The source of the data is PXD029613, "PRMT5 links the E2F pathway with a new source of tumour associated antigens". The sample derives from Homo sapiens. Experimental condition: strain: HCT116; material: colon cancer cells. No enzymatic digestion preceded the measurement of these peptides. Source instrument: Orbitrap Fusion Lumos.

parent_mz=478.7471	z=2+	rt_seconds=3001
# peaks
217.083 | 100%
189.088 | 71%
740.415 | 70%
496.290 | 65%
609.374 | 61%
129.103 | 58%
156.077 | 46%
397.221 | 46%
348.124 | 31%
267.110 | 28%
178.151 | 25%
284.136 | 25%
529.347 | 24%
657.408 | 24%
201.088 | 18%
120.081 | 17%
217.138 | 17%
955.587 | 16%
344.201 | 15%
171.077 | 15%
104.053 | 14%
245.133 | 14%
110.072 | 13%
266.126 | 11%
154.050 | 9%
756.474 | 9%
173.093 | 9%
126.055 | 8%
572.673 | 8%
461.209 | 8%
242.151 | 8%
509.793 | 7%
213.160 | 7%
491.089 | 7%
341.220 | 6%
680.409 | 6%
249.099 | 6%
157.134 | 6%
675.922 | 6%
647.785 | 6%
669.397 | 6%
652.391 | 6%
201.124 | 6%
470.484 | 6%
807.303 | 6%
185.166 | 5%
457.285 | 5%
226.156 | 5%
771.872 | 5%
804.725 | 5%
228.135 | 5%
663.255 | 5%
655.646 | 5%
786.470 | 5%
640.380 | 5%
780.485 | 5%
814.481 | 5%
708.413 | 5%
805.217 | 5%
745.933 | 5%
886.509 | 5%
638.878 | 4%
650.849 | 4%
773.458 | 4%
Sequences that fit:
- SEMLVIQH (99%)
Error: -0.1 ppm; Matched intensity: 63%; Bonds covered: 6 of 7; Protein's organism: Homo sapiens
Fragment matches:
* 156.077 = y1
* 284.136 = y2
* 397.221 = y3
* 496.290 = y4
* 609.374 = y5
* 740.415 = y6
* 217.083 = b2
* 348.124 = b3
* 461.209 = b4
* 266.126 = y2-H2O
* 267.110 = y2-NH3
* 189.088 = a2
* 185.166 = internal LV-CO
* 213.160 = internal LV
* 217.138 = internal ML-CO
* 242.151 = internal IQ
* 245.133 = internal ML
* 341.220 = internal VIQ
* 344.201 = internal MLV
* 457.285 = internal MLVI
* 104.053 = immonium M
* 110.072 = immonium H